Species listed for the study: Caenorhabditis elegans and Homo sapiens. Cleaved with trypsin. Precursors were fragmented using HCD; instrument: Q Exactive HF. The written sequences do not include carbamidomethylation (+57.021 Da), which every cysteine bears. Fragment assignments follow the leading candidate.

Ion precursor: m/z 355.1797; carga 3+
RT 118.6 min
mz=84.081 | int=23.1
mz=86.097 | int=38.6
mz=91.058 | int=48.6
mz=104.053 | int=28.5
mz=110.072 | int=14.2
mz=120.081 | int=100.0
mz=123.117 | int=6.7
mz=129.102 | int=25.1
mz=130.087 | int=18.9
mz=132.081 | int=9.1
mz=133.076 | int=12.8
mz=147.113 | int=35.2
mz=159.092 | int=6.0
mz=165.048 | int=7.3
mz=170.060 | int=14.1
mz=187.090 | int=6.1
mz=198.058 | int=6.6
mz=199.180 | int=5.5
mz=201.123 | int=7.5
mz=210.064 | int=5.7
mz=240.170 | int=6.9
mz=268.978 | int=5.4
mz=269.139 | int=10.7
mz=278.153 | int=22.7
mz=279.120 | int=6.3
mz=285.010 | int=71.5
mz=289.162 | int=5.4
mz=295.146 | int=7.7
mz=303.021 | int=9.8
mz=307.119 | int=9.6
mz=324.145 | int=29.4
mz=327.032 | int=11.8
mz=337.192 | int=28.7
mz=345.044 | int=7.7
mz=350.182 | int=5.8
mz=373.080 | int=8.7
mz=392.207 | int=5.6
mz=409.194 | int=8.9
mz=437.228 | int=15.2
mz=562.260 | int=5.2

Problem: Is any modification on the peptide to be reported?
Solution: No, there is none to report.

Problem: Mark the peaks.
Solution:
84.081 imm(K-NH3)
86.097 imm(L/I)
104.053 imm(M)
110.072 imm(H)
120.081 imm(F)
129.102 y1-H2O
130.087 y1-NH3
147.113 y1
159.092 imm(W)
278.153 y2
324.145 b2
409.194 y3
437.228 b3

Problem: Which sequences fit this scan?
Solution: {"WHLAFMMK": "98%"}